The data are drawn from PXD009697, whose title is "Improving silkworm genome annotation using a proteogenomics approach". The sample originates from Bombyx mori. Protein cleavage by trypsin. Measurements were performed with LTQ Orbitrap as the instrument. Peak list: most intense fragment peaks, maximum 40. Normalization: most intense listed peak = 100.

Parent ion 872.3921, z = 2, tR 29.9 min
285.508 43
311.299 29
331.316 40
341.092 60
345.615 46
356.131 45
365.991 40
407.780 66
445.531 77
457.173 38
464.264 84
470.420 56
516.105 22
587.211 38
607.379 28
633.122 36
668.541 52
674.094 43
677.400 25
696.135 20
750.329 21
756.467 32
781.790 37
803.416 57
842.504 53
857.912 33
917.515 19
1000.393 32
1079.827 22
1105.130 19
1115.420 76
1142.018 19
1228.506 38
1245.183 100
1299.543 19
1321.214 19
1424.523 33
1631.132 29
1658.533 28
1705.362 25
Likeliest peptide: IMTVAIDADEDEHQ[Deamidated]R - medium, 75%
Neutral mass: 1742.770 Da
Peak labels:
750.329  y13^2+
1000.393  y8
1115.420  y9
1228.506  y10
1299.543  y11